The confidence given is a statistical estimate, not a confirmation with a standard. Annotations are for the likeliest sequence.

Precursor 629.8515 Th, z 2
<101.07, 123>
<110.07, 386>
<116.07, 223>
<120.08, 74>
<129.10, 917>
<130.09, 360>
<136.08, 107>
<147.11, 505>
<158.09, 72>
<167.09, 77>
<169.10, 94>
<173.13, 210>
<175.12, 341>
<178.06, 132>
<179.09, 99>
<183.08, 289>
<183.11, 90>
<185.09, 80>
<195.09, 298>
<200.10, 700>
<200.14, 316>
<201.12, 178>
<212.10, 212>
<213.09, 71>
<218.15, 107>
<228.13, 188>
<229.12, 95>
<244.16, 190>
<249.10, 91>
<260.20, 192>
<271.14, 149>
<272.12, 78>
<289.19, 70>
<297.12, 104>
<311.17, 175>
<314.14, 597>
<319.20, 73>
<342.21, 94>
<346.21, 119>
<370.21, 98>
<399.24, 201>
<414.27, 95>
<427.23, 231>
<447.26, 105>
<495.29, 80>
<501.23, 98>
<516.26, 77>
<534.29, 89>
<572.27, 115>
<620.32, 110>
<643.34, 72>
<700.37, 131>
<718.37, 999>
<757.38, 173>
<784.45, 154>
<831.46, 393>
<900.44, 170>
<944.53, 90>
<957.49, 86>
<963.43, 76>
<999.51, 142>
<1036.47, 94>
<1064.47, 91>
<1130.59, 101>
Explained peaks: 147.11 y1 | 260.20 y2 | 831.46 y7 | 944.53 y8 | 1130.59 y10 | 643.34 b6 | 757.38 b7 | 900.44 b8 | 999.51 b9 | 129.10 y1-H2O | 130.09 y1-NH3 | 169.10 b2-NH3 | 101.07 imm Q
Leading candidate: KGELSQNE[+14.0157]VIK
Probability: 0.90
Next best: none
Molecular formula: C54H95N15O19
Calculated mass: 1257.6929 Da
Matched intensity: 27%
Cleavages seen: 8 of 10
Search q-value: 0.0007
Protein match: 2,3-bisphosphoglycerate-independent phosphoglycerate mutase (emp-6, Q7S5B2)
Residues: 93-103
Taxon: Neurospora crassa
Residues the ladder does not order: G2-E3, S5-Q6

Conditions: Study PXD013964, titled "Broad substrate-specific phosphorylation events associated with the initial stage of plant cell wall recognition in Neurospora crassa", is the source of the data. The sample material stems from Neurospora crassa. Sample details: strain: FGSC 2489; genotype: wild type; medium: Vogel's salts, pre-grown on 2% sucrose; treatment: glucomannodextrins; dose: 2 mM; time: 2 minute. enzyme=trypsin. Measured on Q Exactive.